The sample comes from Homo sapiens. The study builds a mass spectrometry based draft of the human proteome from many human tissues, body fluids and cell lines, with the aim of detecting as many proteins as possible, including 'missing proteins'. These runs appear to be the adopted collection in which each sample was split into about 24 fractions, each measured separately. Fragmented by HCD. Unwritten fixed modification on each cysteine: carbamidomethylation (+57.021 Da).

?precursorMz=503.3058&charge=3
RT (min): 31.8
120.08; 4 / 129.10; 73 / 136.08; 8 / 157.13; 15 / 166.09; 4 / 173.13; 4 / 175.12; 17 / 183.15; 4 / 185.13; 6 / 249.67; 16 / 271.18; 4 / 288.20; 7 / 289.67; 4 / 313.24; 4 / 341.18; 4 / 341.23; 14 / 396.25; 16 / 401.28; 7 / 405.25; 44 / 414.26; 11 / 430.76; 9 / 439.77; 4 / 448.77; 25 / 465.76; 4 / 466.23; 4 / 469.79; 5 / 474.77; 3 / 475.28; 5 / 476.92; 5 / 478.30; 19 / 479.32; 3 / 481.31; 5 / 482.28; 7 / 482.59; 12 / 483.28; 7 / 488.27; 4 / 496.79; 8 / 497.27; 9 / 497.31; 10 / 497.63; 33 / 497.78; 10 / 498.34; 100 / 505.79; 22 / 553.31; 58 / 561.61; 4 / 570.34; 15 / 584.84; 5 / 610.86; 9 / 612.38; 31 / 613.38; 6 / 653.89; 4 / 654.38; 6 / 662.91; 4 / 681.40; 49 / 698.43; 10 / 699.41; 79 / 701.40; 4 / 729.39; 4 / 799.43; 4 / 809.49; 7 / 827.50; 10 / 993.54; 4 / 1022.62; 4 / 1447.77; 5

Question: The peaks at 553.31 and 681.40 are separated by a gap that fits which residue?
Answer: The residue matching the gap of 128.09 is lysine (K), residue mass 128.09.

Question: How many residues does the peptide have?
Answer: 13 residues in total.

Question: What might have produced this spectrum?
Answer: AIRPDKKSNPIIR
Probability correct: 0.99

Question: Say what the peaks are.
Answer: 175.12: y1 +R | 288.20: y2 +I | 401.28: y3 +I | 498.34: y4 +P | 249.67: y4^2 | 612.38: y5 +N | 699.41: y6 +S | 827.50: y7 +K | 414.26: y7^2 | 478.30: y8^2 +K | 185.13: b2 +AI | 341.23: b3 +R | 553.31: b5 +PD | 681.40: b6 +K | 809.49: b7 +K | 405.25: b7^2 | 448.77: b8^2 +S | 505.79: b9^2 +N | 610.86: b11^2 +PI | 271.18: y2-17 | 481.31: y4-17 | 469.79: y8-17^2 | 653.89: y11-17^2 | 396.25: b7-18^2 | 439.77: b8-18^2 | 993.54: b9-17 | 496.79: b9-18^2 | 497.27: b9-17^2 | 157.13: a2 | 497.63: p-17^3 | 341.18: int. PDK | 497.78: b9-17^2 13C

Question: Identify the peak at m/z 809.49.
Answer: m/z 809.49: b7, the first 7 residues (AIRPDKK), charge 1+.

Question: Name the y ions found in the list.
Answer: y1, y2, y3, y4, y5, y6, y7 and y8.

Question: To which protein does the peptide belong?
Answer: NADH-cytochrome b5 reductase 3 (CYB5R3, P00387), residues 158 to 170.

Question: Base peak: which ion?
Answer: m/z 498.34 is y4: the last 4 residues (PIIR), charge 1+.